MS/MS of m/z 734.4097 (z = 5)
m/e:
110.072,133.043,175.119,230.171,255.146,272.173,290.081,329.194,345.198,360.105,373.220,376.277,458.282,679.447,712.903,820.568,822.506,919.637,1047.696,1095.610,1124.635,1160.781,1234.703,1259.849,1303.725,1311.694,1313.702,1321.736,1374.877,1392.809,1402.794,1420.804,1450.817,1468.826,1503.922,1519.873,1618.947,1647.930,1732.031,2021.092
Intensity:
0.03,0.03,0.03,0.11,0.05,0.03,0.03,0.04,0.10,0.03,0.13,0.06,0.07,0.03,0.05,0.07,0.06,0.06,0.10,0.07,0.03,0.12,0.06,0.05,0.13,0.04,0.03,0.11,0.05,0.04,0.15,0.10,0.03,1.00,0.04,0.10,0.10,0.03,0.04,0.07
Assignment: EVVK[+229.1629]HPSVESVVQC[+57.0215]EIDEDVIQVSK[+229.1629]K[+229.1629]
Confidence in the match: high, 99%
Runners-up: none
PTMs: a TMT 6/10/11-plex tag on K4, carbamidomethylation on C14, a TMT 6/10/11-plex tag on K25 and a TMT 6/10/11-plex tag on K26
Formula: C152[13C]12H274N37[15N]3O51S
Monoisotopic mass: 3667.0111 Da
Precursor error: +0.3 ppm
Intensity explained: 51%
Bond coverage: 16 of 25
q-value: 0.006
Source protein: Spermidine synthase (SRM, P19623)
Precursor neutral mass: 3667.012 Da
Order not shown by the fragments: E1-H5, P6-E9, C14-E15, S24-K25
Fragment matches: imm H = 110.072 | imm C(cam) = 133.043 | whole tag = 230.171 | internal-C[+57.0215]E = 290.081 | internal-DED = 360.105 | y1 = 376.277 | y3 = 820.568 | b5 = 822.506 | y4 = 919.637 | y5 = 1047.696 | y6 = 1160.781 | b9 = 1234.703 | y7 = 1259.849 | b10-H2O = 1303.725 | b10 = 1321.736 | y8 = 1374.877 | a11 = 1392.809 | b11-H2O = 1402.794 | b11 = 1420.804 | y9 = 1503.922 | b12 = 1519.873 | y10 = 1618.947 | b13 = 1647.930 | y11 = 1732.031 | y13 = 2021.092

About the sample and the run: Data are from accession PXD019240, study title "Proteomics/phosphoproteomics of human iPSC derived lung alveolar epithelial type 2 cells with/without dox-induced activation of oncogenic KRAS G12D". The sample under study is from Homo sapiens. Sample details: strain: iPSC line with NKX2-1 GFP and SFTPC tdTomato reporters; material: iPSC-derived alveolar epithelial type 2 cells; genotype: doxycycline-inducible KRAS G12D in AAVS1; extract: whole proteome; tmt mix: doxycycline vs vehicle. Protein digestion was performed with trypsin. Instrument for these spectra: Q Exactive HF-X. Processing: isotope clusters collapsed and converted to charge 1; other peaks left as measured.